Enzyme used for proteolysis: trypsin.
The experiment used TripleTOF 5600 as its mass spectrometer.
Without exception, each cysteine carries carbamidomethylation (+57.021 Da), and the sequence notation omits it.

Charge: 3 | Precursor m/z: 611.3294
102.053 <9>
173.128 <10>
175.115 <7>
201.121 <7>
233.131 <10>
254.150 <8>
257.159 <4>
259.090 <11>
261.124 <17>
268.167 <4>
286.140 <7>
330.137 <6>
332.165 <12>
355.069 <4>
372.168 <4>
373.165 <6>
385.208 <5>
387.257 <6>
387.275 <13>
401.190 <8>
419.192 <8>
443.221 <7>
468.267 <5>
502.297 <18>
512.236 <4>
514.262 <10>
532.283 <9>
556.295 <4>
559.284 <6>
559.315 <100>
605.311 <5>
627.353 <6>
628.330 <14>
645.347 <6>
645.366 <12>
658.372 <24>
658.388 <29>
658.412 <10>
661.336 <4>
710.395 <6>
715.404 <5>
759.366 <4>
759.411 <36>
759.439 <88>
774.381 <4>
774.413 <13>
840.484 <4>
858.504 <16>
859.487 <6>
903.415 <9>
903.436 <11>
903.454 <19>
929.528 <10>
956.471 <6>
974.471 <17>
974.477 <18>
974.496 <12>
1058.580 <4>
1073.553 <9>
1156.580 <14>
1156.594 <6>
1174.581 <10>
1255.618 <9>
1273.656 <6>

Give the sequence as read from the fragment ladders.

Precursor record: m/z 611.3294 | charge 3+ | neutral mass 1830.966 Da.

y series | from C-terminus | start H2O + H+ (19.018):
y1 175.115: +156.097 = R
y3 387.275: +212.160 = a gap that fits L/I + V (order open)
y4 502.297: +115.022 = D
y5 559.315: +57.018 = G
y6 658.388: +99.073 = V
y7 759.439: +101.051 = T
y8 858.504: +99.065 = V
y9 929.528: +71.024 = A
y10 1058.580: +129.052 = E
From the last y ion up to MH+: 773.39 = a gap that this step does not resolve

b-ion series, N-terminus onward, starting at 1.007 (a proton):
b2 261.124: +260.117 = a gap that fits L/I + M(+15.99), or P + Y (order open)
b3 332.165: +71.041 = A
b4 419.192: +87.027 = S
b5 532.283: +113.091 = L/I
b6 645.366: +113.083 = L/I
b7 774.413: +129.047 = E
b8 903.454: +129.041 = E
b9 974.477: +71.023 = A
b10 1073.553: +99.076 = V
b11 1174.581: +101.028 = T
b12 1273.656: +99.075 = V

Result: [gap 260.117]ASLLEEAVTVGD[gap 212.160]R, incomplete where a mass is shown. Any L could be I.

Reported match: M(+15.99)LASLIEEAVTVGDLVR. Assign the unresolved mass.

The gap of 260.117 is M(+15.99)L, calculated 260.119.
The gap of 212.160 is LV, calculated 212.152.
Peptide mass: 1830.976 Da (calculated).

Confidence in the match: almost certain
Identified fragments: {"immonium E": 102.053, "int. SL-CO": 173.128, "y1": 175.115, "int. SL": 201.121, "a2": 233.131, "y2-NH3": 257.159, "int. EE": 259.090, "b2": 261.124, "b3-CH4SO": 268.167, "int. GDL": 286.140, "b3": 332.165, "int. TVGD": 373.165, "int. VGDL": 385.208, "y3": 387.275, "b4-H2O": 401.190, "b4": 419.192, "y4": 502.297, "b5-H2O": 514.262, "b5": 532.283, "y5": 559.315, "p-H2O 3+": 605.311, "b6-H2O": 627.353, "b6": 645.366, "y6": 658.388, "y7": 759.439, "b7": 774.413, "y8-H2O": 840.484, "y8": 858.504, "b8": 903.454, "y9": 929.528, "b9-H2O": 956.471, "b9": 974.477, "y10": 1058.580, "b10": 1073.553, "b11-H2O": 1156.594, "b11": 1174.581, "b12-H2O": 1255.618, "b12": 1273.656}